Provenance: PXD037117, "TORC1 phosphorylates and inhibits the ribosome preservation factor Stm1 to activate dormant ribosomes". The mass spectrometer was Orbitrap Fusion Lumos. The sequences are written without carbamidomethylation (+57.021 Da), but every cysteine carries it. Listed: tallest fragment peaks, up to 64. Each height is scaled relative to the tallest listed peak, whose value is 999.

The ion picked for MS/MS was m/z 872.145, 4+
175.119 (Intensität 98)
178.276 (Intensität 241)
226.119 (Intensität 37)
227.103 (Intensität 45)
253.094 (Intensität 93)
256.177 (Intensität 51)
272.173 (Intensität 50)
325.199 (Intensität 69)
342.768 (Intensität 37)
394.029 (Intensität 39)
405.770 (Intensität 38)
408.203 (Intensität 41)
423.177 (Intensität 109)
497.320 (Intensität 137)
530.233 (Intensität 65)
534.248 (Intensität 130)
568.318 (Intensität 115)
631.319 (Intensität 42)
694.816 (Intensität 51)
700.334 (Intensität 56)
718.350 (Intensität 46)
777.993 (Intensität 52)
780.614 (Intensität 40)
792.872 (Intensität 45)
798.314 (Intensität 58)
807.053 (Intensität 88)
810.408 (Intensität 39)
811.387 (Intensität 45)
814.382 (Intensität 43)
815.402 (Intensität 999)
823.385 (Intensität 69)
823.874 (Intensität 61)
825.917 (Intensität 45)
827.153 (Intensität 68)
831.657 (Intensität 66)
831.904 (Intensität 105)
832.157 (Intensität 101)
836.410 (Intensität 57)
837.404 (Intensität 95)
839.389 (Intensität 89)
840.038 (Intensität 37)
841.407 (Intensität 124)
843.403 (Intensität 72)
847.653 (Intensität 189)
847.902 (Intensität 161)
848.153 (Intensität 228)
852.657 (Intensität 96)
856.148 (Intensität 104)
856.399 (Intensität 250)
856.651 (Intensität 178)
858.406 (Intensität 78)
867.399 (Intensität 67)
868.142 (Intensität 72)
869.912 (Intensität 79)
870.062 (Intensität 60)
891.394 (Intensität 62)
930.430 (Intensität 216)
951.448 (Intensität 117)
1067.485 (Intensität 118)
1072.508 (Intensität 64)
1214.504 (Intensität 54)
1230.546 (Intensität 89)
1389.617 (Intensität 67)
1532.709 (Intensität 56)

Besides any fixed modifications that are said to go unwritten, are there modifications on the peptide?
Reportable modification: yes; phosphorylation on S3, oxidation on M12 and oxidation on M13.

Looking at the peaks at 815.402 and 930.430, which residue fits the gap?
The gap amounts to 115.028; the matching residue is aspartate (D) at residue mass 115.027.

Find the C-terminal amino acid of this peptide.
It is arginine (R).

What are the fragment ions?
{"y1": 175.119, "y6": 631.319, "y7": 718.350, "y8": 815.402, "y8²⁺": 408.203, "y9": 930.430, "y10": 1067.485, "y10²⁺": 534.248, "y11": 1230.546, "y13²⁺": 694.816, "y16²⁺": 841.407, "y17²⁺": 869.912, "b2": 256.177, "b3": 423.177, "y7-H2O": 700.334, "b3-H3PO4": 325.199, "b10-H3PO4²⁺": 568.318, "precursor-H3PO4⁴⁺": 847.653, "precursor-CH4SO⁴⁺": 856.148, "int. HD": 253.094, "precursor-H3PO4⁴⁺ iso1": 847.902, "precursor-H3PO4⁴⁺ iso2": 848.153, "precursor-CH4SO⁴⁺ iso1": 856.399, "precursor-CH4SO⁴⁺ iso2": 856.651}

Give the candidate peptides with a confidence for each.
{"VRS[Phospho]PLKNDKDGM[Oxidation]M[Oxidation]YGPPVGTYHDPSAQEAGR": "near certain, 99%"}

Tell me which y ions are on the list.
y1, y6, y7, y8, y9, y10, y11, y13, y16 and y17.

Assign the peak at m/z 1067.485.
The peak at m/z 1067.485 is y10: the last 10 residues (HDPSAQEAGR), charge 1+.